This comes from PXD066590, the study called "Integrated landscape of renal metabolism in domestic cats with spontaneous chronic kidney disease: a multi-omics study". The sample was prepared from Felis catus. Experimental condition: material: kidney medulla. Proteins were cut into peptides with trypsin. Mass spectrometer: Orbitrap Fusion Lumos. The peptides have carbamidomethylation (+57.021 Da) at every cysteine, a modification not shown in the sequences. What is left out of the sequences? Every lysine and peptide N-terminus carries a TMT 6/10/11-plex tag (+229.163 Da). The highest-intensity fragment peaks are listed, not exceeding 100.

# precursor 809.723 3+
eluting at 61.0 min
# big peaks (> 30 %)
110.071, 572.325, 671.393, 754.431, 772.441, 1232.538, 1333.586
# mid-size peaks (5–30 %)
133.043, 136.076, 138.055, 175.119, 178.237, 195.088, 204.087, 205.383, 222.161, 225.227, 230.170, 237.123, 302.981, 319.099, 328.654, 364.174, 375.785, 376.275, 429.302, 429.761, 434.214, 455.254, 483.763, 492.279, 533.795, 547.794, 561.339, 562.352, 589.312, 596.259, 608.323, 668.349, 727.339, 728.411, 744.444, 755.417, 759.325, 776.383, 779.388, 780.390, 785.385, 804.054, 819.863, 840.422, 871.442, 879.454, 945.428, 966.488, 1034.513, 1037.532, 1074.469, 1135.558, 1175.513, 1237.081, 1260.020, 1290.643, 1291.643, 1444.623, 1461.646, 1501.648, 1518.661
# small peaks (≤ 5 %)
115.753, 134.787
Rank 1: GGLDVTHGQTGTESVYCNFR
P(correct): 99%
Backbone bonds with an ion: 14 of 19 | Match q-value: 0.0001 | Species: Felis catus | Observed mass: 2426.147 Da | Residues the ladder does not order: G1-D4, C17-F19
Peak assignments: {"y1": 175.12, "y4": 596.26, "y5": 759.33, "y7": 945.43, "y8": 1074.47, "y9": 1175.51, "y10": 1232.54, "y11": 1333.59, "y12": 1461.65, "y13": 1518.66, "b4": 572.33, "b5": 671.39, "b6": 772.44, "b7^2": 455.25, "b8^2": 483.76, "b9^2": 547.79, "b14^2": 785.39, "y12-17": 1444.62, "y13-17": 1501.65, "b6-18": 754.43, "b10-18^2": 589.31, "b12-18^2": 668.35, "b14-18^2": 776.38, "a3": 429.30, "a6": 744.44, "p-17^3": 804.05, "internal-HG": 195.09, "imm H": 110.07, "imm C(cam)": 133.04, "imm Y": 136.08, "cleaved tag": 230.17}